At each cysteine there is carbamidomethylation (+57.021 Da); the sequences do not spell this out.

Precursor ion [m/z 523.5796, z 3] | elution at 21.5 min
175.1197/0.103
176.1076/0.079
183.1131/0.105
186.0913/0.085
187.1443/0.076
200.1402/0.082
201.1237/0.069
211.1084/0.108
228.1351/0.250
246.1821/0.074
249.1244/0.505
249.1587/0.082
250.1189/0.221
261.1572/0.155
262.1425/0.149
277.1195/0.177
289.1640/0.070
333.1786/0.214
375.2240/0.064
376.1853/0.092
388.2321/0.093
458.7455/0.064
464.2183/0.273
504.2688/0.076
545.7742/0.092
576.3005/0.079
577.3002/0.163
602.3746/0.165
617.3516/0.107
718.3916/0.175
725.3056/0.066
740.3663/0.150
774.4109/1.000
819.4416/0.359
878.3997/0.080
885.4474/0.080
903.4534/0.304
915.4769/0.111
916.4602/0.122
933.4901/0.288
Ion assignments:
mz,ion
262.1425,y2
333.1786,y3
464.2183,y4
577.3002,y5
740.3663,y6
545.7742,y9²⁺
250.1189,a2
Putative peptide: NYNSHNVYIMADK
How sure: 99%
Competing matches: nothing close
Modifications: none | Elemental formula: C68H101N19O22S | Mass error: +5.1 ppm | Matched intensity: 19% | Bond coverage: 6 of 12 | Order taken from the database: N1-S4, H5-V7, D12-K13

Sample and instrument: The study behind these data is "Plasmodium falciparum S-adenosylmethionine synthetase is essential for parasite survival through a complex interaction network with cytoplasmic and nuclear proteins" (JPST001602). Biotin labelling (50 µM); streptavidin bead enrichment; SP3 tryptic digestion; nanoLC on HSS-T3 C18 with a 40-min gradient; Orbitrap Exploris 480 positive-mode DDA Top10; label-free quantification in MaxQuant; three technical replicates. enzyme=trypsin. Fragmented by HCD.